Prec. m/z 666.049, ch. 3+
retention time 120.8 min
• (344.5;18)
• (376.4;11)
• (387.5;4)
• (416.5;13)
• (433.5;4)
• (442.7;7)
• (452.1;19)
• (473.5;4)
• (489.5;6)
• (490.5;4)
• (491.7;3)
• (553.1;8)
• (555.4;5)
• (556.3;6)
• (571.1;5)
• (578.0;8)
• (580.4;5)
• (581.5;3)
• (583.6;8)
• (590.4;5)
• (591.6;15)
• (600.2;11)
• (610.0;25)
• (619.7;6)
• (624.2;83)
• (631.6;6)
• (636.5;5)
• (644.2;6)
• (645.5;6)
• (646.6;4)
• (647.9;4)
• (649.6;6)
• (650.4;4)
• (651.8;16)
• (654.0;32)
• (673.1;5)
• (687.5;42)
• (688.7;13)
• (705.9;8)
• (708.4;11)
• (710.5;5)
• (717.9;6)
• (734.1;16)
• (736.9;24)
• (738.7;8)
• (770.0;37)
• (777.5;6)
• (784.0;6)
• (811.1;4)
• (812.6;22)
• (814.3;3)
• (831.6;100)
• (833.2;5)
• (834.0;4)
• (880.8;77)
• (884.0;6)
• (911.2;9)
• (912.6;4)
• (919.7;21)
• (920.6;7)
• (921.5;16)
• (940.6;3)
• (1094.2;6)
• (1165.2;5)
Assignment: [+229.1629]-TVSFIMADEQLK[+229.1629]R [0.90]
Molecular formula: C83[13C]8H152N20[15N]2O25S
Matched intensity: 5%
Cleavages seen: 4 of 12
Order taken from the database: T1-V2, S3-I5, M6-D8, E9-Q10, L11-R13
Assigned peaks: 452.1 y5^2 | 645.5 y3 | 777.5 b5 | 784.0 y11^2 | 646.6 y3 isotope

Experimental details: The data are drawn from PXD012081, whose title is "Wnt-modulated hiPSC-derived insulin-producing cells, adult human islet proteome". The sample under study is from Homo sapiens. Sample details: run type: fraction series; material: hiPSC-derived pancreatic endocrine cells and adult pancreatic islets (mixed in TMT pool); extract: basic pH reversed-phase peptide fraction. The digest was prepared with trypsin. Recorded with CID fragmentation (instrument: Orbitrap Fusion). Fragments were measured at unit resolution, so match them within 0.5 m/z.